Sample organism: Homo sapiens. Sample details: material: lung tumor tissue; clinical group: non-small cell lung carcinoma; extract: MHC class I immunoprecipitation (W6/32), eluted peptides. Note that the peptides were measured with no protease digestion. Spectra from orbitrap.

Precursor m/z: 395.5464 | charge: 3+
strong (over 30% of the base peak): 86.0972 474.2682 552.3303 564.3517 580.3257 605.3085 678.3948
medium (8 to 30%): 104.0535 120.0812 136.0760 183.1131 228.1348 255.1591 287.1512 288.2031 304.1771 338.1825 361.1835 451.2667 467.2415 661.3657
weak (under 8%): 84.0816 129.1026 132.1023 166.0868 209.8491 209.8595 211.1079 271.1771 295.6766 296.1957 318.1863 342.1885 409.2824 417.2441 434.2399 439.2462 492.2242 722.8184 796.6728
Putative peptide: FRYLMGERL
Probability: 99%
Molecular formula: C54H85N15O13S; Explained intensity: 63%; Bond coverage: 7 of 8; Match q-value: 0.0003
Identified fragments: y1 +L at 132.1023, y2 +R at 288.2031, y3 +E at 417.2441, y4 +G at 474.2682, y5 +M at 605.3085, b2 +FR at 304.1771, b3 +Y at 467.2415, b4 +L at 580.3257, y2-NH3 at 271.1771, b2-NH3 at 287.1512, a3 at 439.2462, a4 at 552.3303, Imm-L/I at 86.0972, Imm-M at 104.0535, Imm-F at 120.0812, Imm-Y at 136.0760